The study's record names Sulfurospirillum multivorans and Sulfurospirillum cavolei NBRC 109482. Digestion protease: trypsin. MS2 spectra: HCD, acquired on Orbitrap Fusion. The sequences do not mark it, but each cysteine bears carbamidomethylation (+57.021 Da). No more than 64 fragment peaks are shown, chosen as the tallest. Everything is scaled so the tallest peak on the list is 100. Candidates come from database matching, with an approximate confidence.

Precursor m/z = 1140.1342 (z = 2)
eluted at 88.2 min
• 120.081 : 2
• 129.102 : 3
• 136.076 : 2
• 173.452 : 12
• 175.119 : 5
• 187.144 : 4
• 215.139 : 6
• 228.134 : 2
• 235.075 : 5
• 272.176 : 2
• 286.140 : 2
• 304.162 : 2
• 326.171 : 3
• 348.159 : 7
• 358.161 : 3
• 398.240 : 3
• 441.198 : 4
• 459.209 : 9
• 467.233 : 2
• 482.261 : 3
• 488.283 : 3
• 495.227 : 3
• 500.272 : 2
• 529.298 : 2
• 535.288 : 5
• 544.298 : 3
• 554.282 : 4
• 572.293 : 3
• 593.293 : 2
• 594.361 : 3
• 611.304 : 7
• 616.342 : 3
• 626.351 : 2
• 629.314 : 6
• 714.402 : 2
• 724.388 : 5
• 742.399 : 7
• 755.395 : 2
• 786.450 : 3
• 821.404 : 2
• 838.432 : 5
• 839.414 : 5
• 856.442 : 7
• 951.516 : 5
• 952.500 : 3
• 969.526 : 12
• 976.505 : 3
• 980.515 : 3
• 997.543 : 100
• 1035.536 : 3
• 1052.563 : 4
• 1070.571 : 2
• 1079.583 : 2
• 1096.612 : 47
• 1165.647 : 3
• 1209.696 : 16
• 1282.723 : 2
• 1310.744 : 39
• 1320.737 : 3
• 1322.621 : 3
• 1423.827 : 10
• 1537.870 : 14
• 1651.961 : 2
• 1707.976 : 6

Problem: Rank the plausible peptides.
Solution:
1. TLEDLGLNITIVPNGLQALER (prob. 0.99)

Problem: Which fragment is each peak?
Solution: 175.119 -> y1 | 304.162 -> y2 | 488.283 -> y4 | 616.342 -> y5 | 786.450 -> y7 | 997.543 -> y9 | 1096.612 -> y10 | 1209.696 -> y11 | 1310.744 -> y12 | 1423.827 -> y13 | 1537.870 -> y14 | 1707.976 -> y16 | 215.139 -> b2 | 459.209 -> b4 | 572.293 -> b5 | 629.314 -> b6 | 742.399 -> b7 | 856.442 -> b8 | 969.526 -> b9 | 1070.571 -> b10 | 1282.723 -> b12 | 980.515 -> y9-NH3 | 1079.583 -> y10-NH3 | 326.171 -> b3-H2O | 441.198 -> b4-H2O | 554.282 -> b5-H2O | 611.304 -> b6-H2O | 724.388 -> b7-H2O | 838.432 -> b8-H2O | 839.414 -> b8-NH3 | 951.516 -> b9-H2O | 952.500 -> b9-NH3 | 1052.563 -> b10-H2O | 1165.647 -> b11-H2O | 187.144 -> a2 | 544.298 -> a5 | 714.402 -> a7 | 228.134 -> internal LN | 286.140 -> internal DLG | 358.161 -> internal LED | 398.240 -> internal LGLN

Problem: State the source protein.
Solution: histidine kinase (SMUL_0766, A0AA86AJT9, Sulfurospirillum multivorans), residues 788 to 808.

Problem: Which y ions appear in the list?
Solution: y1, y2, y4, y5, y7, y9, y10, y11, y12, y13, y14 and y16.

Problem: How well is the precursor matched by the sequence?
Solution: The calculated m/z comes out at 1140.1339, for an error of +0.3 ppm.